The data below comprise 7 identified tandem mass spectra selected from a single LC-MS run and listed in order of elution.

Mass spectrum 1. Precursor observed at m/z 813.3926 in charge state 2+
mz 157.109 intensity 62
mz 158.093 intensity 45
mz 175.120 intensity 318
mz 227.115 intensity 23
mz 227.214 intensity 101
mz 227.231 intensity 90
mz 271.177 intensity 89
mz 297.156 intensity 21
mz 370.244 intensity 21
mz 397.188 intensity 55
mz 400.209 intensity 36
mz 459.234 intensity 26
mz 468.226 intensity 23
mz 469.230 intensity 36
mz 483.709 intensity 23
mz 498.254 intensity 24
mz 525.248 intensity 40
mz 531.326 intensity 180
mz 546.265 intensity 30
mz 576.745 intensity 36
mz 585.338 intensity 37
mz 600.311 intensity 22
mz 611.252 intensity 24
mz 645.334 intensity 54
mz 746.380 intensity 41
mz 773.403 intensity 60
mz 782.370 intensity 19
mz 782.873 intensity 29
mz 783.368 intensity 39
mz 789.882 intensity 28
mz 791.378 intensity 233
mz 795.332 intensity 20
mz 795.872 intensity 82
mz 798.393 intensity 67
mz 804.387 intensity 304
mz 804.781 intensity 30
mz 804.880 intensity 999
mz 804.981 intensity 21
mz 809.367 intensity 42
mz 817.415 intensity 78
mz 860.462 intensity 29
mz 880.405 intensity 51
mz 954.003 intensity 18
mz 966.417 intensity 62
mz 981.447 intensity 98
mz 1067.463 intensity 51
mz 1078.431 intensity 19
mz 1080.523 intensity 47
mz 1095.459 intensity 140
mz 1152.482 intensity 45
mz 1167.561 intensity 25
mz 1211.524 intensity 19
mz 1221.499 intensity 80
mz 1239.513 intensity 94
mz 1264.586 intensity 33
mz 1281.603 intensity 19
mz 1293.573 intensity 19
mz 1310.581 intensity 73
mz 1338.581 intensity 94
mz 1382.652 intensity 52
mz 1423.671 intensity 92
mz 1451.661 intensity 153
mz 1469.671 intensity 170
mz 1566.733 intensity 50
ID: RSTNSVTAC[+45.9877]EGSVLR (confidence 90%)
Assigned peaks: {"y(1)-H2O": 157.109, "y(1)-NH3": 158.093, "y(1)": 175.120, "b(2)-NH3": 227.115, "y(2)-NH3": 271.177, "y(3)-NH3": 370.244, "b(8)-H2O^2+": 400.209, "b(4)": 459.234, "b(9)^2+": 483.709, "y(5)": 531.326, "b(5)": 546.265, "b(11)^2+": 576.745, "b(12)-H2O^2+": 611.252, "b(6)": 645.334, "b(7)": 746.380, "precursor-H2O^2+": 804.387, "precursor-NH3^2+": 804.880, "y(7)": 809.367, "b(8)": 817.415, "y(8)": 880.405, "b(9)": 966.417, "y(9)": 981.447, "a(10)": 1067.463, "b(10)-NH3": 1078.431, "y(10)": 1080.523, "b(10)": 1095.459, "b(11)": 1152.482, "y(11)": 1167.561, "a(12)": 1211.524, "b(12)-H2O": 1221.499, "b(12)": 1239.513, "y(12)": 1281.603, "a(13)": 1310.581, "b(13)": 1338.581, "y(13)": 1382.652, "a(14)": 1423.671, "b(14)": 1451.661, "y(14)": 1469.671}

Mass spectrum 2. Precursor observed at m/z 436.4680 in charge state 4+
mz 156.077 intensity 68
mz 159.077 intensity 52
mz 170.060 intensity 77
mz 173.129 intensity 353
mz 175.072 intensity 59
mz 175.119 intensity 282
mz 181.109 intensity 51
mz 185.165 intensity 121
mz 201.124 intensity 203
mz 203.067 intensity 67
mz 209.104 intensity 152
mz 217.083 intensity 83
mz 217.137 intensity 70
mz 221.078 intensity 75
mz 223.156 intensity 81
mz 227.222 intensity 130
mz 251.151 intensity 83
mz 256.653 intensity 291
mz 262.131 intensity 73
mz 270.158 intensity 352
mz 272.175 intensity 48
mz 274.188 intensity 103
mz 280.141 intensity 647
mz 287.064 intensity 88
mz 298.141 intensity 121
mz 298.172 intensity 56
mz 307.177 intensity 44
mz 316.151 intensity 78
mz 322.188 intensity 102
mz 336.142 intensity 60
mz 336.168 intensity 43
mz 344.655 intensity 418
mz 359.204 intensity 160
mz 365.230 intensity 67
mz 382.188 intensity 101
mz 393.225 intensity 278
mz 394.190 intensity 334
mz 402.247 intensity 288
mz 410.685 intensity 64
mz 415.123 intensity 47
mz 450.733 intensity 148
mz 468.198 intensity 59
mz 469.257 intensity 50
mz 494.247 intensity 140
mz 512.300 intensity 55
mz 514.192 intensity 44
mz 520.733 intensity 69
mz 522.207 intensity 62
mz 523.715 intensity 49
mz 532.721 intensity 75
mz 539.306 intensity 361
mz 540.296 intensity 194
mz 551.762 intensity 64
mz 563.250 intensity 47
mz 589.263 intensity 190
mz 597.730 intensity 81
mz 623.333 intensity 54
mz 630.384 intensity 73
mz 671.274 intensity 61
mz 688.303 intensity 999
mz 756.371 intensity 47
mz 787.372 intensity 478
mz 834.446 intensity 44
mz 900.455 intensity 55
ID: AAHIFTDSLVC[+45.9877]HQVR (confidence 90%)
Species: Danio rerio
Assigned peaks: {"int(SL-CO)": 173.129, "int(DS-CO)": 175.072, "y(1)": 175.119, "int(AH-CO)": 181.109, "int(SL)": 201.124, "int(DS)": 203.067, "int(AH)": 209.104, "int(TD)": 217.083, "int(HI-CO)": 223.156, "int(HI)": 251.151, "b(3)-H2O": 262.131, "y(4)^2+": 270.158, "y(2)": 274.188, "b(3)": 280.141, "int(C[+45.9877]H)": 287.064, "int(DSL-H2O)": 298.141, "int(DSL)": 316.151, "int(AHI)": 322.188, "y(5)-NH3^2+": 336.142, "y(5)^2+": 344.655, "a(4)": 365.230, "b(4)": 393.225, "y(6)^2+": 394.190, "y(3)": 402.247, "int(C[+45.9877]HQ)": 415.123, "y(7)^2+": 450.733, "int(AHIF)": 469.257, "y(8)^2+": 494.247, "a(5)": 512.300, "int(VC[+45.9877]HQ)": 514.192, "y(4)": 539.306, "b(5)": 540.296, "y(9)^2+": 551.762, "b(6)-H2O": 623.333, "y(5)-NH3": 671.274, "y(5)": 688.303, "b(7)": 756.371, "y(6)": 787.372, "y(7)": 900.455}

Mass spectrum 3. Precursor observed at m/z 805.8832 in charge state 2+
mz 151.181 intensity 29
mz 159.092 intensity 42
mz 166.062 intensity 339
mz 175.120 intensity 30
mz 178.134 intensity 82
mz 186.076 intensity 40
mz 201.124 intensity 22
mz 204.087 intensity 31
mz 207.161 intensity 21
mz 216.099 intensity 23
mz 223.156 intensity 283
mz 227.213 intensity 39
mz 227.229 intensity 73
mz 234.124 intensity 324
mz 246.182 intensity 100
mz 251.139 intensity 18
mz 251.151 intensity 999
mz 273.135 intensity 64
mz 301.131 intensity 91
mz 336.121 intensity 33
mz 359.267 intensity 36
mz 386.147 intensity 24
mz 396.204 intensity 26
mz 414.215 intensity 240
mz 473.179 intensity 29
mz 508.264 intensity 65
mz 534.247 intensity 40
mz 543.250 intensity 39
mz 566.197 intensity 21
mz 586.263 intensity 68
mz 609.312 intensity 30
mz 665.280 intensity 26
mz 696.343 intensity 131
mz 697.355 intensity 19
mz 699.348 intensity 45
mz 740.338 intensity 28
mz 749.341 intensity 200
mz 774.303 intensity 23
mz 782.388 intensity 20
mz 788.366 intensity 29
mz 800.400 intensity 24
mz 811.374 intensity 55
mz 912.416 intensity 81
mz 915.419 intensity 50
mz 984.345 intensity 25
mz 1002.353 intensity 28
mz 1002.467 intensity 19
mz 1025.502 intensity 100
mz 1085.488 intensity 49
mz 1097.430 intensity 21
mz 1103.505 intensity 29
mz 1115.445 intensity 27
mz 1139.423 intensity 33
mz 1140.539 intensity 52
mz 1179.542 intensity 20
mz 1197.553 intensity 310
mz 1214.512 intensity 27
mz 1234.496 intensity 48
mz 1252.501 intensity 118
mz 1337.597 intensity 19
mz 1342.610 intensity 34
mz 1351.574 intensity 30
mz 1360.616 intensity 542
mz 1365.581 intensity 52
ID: LHYGDLTDSTC[+45.9877]LVK (confidence 90%)
Species: Danio rerio
Assigned peaks: {"a(2)": 223.156, "y(2)": 246.182, "b(2)": 251.151, "int(HY-CO)": 273.135, "int(HY)": 301.131, "int(YGD)": 336.121, "y(3)": 359.267, "b(3)-H2O": 396.204, "b(3)": 414.215, "int(HYGD)": 473.179, "y(4)": 508.264, "b(10)-H2O^2+": 543.250, "b(5)": 586.263, "y(5)": 609.312, "y(6)": 696.343, "b(6)": 699.348, "y(13)-H2O^2+": 740.338, "y(13)^2+": 749.341, "b(7)-H2O": 782.388, "b(7)": 800.400, "y(7)": 811.374, "y(8)": 912.416, "b(8)": 915.419, "y(9)": 1025.502, "b(10)-H2O": 1085.488, "b(10)": 1103.505, "y(10)": 1140.539, "y(11)-H2O": 1179.542, "y(11)": 1197.553, "b(11)-H2O": 1234.496, "b(11)": 1252.501, "a(12)": 1337.597, "y(12)-H2O": 1342.610, "y(12)": 1360.616, "b(12)": 1365.581}

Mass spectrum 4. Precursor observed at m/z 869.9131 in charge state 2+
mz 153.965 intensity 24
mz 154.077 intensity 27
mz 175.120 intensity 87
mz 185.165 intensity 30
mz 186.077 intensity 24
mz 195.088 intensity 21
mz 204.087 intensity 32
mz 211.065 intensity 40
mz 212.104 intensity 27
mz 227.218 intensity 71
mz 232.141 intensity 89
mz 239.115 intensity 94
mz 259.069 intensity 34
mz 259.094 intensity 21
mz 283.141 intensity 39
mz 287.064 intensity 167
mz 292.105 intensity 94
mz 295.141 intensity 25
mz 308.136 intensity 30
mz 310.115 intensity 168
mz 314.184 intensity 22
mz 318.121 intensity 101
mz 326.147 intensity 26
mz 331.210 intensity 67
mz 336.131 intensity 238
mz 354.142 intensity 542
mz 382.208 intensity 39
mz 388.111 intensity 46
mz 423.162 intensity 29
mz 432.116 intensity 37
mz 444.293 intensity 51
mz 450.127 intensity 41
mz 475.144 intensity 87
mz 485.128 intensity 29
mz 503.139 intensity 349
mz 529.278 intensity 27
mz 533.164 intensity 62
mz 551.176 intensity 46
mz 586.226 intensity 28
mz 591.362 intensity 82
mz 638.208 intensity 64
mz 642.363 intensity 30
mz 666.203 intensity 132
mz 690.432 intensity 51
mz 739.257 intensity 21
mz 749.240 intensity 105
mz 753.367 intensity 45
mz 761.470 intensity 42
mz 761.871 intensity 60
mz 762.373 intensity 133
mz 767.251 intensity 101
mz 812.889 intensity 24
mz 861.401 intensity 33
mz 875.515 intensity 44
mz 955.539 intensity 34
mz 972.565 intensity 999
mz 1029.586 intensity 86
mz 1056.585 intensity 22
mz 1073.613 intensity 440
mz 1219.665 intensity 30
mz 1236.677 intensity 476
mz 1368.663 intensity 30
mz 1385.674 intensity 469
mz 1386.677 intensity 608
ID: DTHC[+45.9877]YTPNAVFIVGR (confidence 90%)
Assigned peaks: {"y(1)": 175.120, "int(PN)": 212.104, "y(2)": 232.141, "int(TH)": 239.115, "int(HC[+45.9877]-CO)": 259.069, "int(PNA)": 283.141, "int(HC[+45.9877])": 287.064, "y(3)-NH3": 314.184, "a(3)": 326.147, "y(3)": 331.210, "b(3)-H2O": 336.131, "b(3)": 354.142, "int(PNAV)": 382.208, "int(THC[+45.9877])": 388.111, "y(4)": 444.293, "int(HC[+45.9877]Y)": 450.127, "a(4)": 475.144, "b(4)-H2O": 485.128, "b(4)": 503.139, "int(PNAVF)": 529.278, "int(THC[+45.9877]Y)": 551.176, "y(5)": 591.362, "a(5)": 638.208, "int(PNAVFI)": 642.363, "b(5)": 666.203, "y(6)": 690.432, "a(6)": 739.257, "b(6)-H2O": 749.240, "y(7)": 761.470, "y(13)^2+": 761.871, "b(6)": 767.251, "precursor-NH3^2+": 861.401, "y(8)": 875.515, "y(9)-NH3": 955.539, "y(9)": 972.565, "y(10)-NH3": 1056.585, "y(10)": 1073.613, "y(11)": 1236.677, "y(12)": 1385.674, "y(12) M+1": 1386.677}

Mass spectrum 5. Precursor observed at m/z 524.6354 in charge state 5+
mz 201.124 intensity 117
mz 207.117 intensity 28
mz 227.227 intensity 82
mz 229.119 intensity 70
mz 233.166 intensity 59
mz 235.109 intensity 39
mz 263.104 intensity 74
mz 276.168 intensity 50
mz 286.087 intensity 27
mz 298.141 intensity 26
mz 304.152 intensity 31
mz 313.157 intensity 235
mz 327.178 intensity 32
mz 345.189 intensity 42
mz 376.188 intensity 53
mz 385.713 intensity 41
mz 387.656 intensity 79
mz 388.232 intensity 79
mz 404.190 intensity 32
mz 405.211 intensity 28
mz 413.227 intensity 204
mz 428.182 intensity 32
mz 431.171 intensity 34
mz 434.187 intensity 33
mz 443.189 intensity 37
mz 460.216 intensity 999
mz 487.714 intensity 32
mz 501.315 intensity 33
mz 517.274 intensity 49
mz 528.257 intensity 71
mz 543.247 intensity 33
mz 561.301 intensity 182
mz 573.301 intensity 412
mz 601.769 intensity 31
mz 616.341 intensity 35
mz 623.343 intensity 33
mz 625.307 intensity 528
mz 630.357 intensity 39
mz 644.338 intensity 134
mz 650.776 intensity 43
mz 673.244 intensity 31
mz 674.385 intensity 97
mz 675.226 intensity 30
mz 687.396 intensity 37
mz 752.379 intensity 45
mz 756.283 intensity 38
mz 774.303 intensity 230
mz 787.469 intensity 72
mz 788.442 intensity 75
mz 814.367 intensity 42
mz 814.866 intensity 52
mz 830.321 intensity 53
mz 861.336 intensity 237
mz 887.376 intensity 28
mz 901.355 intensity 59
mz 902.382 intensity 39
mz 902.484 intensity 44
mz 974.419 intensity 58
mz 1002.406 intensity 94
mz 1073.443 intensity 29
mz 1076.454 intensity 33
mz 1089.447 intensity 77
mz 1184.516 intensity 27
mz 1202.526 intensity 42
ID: RSTDIATAC[+45.9877]EHSVLDLSC[+45.9877]PDHTR (confidence 90%)
Assigned peaks: {"int(LS)": 201.124, "y(3)^2+": 207.117, "int(DI)": 229.119, "y(2)": 276.168, "y(5)-H2O^2+": 304.152, "y(5)^2+": 313.157, "b(3)-H2O": 327.178, "b(3)": 345.189, "y(6)^2+": 387.656, "y(3)": 413.227, "y(7)^2+": 431.171, "b(4)-NH3": 443.189, "b(4)": 460.216, "y(8)^2+": 487.714, "y(4)": 528.257, "b(5)": 573.301, "y(10)^2+": 601.769, "a(6)": 616.341, "y(5)": 625.307, "b(6)": 644.338, "b(12)-H2O^2+": 650.776, "y(6)": 774.303, "b(15)-H2O^2+": 814.367, "b(15)-H2O^2+ M+1": 814.866, "y(7)": 861.336, "y(8)": 974.419, "b(10)-H2O": 1076.454, "y(9)": 1089.447, "y(10)-H2O": 1184.516, "y(10)": 1202.526}

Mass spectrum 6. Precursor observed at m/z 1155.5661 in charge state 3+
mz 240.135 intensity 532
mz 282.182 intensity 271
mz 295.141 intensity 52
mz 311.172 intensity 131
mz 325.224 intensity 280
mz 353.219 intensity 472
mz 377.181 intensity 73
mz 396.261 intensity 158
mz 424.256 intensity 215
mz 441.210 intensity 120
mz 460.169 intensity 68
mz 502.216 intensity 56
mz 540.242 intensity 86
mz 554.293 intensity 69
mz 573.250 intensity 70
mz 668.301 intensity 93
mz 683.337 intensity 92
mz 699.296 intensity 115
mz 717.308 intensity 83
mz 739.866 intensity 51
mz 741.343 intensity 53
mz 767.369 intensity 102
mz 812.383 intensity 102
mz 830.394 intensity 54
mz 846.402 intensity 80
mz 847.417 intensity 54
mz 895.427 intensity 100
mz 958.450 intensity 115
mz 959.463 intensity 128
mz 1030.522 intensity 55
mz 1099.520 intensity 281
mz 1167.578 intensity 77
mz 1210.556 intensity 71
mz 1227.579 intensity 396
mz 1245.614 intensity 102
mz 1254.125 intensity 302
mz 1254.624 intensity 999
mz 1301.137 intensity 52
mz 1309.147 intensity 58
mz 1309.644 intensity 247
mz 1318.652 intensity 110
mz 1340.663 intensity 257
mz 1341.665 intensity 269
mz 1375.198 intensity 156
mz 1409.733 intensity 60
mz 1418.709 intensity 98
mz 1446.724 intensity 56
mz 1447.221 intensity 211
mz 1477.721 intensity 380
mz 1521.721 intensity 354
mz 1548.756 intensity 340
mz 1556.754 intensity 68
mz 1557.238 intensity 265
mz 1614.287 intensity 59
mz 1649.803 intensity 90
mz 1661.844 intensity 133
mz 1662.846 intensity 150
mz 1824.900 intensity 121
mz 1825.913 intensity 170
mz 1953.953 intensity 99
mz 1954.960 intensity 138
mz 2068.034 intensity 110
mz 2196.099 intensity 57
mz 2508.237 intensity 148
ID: APALAC[+45.9877]GSIQPSQQLEYLAHIQGFQVQYSDR (confidence 90%)
Species: Danio rerio
Assigned peaks: {"b(3)": 240.135, "int(PAL)": 282.182, "a(4)": 325.224, "b(4)": 353.219, "y(3)": 377.181, "a(5)": 396.261, "b(5)": 424.256, "int(QPSQ)": 441.210, "int(PALAC[+45.9877])": 502.216, "y(4)": 540.242, "int(PSQQL)": 554.293, "b(6)": 573.250, "y(5)": 668.301, "int(PSQQLE)": 683.337, "b(8)-H2O": 699.296, "b(8)": 717.308, "y(6)": 767.369, "b(9)-H2O": 812.383, "b(9)": 830.394, "y(7)": 895.427, "b(10)": 958.450, "y(9)": 1099.520, "y(10)-NH3": 1210.556, "y(10)": 1227.579, "y(21)-NH3^2+": 1245.614, "y(21)^2+": 1254.125, "y(22)-H2O^2+": 1309.147, "y(22)-NH3^2+": 1309.644, "y(11)": 1340.663, "y(11) M+1": 1341.665, "y(25)^2+": 1446.724, "y(12)": 1477.721, "y(13)": 1548.756, "y(14)": 1661.844, "y(14) M+1": 1662.846, "y(15)": 1824.900, "y(15) M+1": 1825.913, "y(16)": 1953.953, "y(16) M+1": 1954.960}

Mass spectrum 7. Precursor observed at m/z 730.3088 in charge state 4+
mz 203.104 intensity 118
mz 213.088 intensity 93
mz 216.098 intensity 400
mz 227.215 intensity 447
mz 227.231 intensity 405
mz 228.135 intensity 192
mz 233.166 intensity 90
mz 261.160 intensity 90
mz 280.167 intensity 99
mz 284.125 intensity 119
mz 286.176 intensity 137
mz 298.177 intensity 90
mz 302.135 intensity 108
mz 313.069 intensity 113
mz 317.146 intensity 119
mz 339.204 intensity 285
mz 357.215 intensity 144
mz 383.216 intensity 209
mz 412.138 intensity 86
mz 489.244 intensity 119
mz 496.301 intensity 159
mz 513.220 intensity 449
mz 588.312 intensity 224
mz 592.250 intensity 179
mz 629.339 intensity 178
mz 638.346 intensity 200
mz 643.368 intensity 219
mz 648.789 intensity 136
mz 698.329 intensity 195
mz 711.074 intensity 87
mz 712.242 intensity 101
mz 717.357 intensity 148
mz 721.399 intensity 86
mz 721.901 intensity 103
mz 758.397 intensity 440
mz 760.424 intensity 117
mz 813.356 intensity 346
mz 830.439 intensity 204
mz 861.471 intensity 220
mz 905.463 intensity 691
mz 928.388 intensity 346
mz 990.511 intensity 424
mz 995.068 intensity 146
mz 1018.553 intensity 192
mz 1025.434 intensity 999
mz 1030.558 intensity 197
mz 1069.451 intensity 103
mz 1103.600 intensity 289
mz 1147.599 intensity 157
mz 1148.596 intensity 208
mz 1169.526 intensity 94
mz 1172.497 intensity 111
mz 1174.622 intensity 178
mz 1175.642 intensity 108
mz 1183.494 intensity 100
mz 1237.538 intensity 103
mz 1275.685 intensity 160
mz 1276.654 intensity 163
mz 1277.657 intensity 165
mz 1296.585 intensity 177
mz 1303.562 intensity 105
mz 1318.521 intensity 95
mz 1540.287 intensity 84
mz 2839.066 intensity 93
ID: NIDSSDIHEGDLVC[+45.9877]AMFPDDSSWYR (confidence 90%)
Assigned peaks: {"b(2)": 228.135, "y(8)^2+": 513.220, "b(11)^2+": 592.250, "b(12)^2+": 648.789, "y(5)": 698.329, "y(6)": 813.356, "y(7)": 928.388, "y(8)": 1025.434, "y(9)": 1172.497, "b(11)": 1183.494, "b(12)": 1296.585, "y(10)": 1303.562}

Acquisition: The specimen is from Danio rerio. The digest was prepared with trypsin. Ion dissociation was performed by HCD.